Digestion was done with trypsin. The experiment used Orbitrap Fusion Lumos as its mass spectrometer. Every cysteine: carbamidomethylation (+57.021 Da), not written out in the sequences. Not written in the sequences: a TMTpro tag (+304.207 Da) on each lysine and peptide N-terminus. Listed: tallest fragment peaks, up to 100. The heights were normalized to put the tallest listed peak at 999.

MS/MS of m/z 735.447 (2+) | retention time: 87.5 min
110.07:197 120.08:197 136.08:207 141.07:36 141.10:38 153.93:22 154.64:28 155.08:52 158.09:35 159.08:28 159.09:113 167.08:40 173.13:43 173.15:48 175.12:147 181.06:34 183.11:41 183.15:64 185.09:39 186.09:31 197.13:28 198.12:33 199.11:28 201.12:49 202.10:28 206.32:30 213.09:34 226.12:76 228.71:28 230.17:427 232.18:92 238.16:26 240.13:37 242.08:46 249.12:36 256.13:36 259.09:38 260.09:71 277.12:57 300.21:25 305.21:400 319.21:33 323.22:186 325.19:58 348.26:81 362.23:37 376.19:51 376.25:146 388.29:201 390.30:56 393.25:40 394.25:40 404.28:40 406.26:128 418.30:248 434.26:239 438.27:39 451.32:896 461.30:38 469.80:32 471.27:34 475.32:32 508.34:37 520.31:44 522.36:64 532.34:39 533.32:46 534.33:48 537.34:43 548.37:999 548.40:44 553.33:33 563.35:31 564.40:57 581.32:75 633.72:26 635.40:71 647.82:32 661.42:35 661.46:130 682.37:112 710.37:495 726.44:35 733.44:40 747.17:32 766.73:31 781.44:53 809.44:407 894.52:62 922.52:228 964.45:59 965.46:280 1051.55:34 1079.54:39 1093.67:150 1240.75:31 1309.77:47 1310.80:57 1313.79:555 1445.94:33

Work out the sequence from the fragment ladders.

The precursor appears at m/z 735.447 with charge 2+; its neutral mass is 1468.879 Da.

y fragments, read from the C-terminus, starting with one water and one proton (19.018):
y1 451.32: +432.30 = K(+304.21)
y2 548.37: +97.05 = P
y3 661.46: +113.09 = L/I
Delta (MH+ - last y): 808.43 = a gap (residues unknown)

b series (read from the N-terminus; start 1.007, a proton):
b1 434.26: +433.25 = E with the terminal +304.21
b2 581.32: +147.06 = F
b3 710.37: +129.05 = E
b4 809.44: +99.07 = V
b5 922.52: +113.08 = L/I
Last b ion to MH+ minus water: 529.36 = a gap that fits K(+304.21) + P (order open)

So the match is EFEVLPK, and its mass works out to 1468.879 Da. Caveat: nothing in these steps tells L from I.

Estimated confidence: probable
Explained peaks: 548.37 y2, 451.32 y1, 710.37 b3, 809.44 b4, 305.21 intact tag, 434.26 b1, 922.52 b5, 120.08 imm. F, 661.46 y3, 406.26 a1, 682.37 a3, 581.32 b2, 894.52 a5, 781.44 a4, 376.19 internal FEV, 726.44 precursor-H2O^2+, 553.33 a2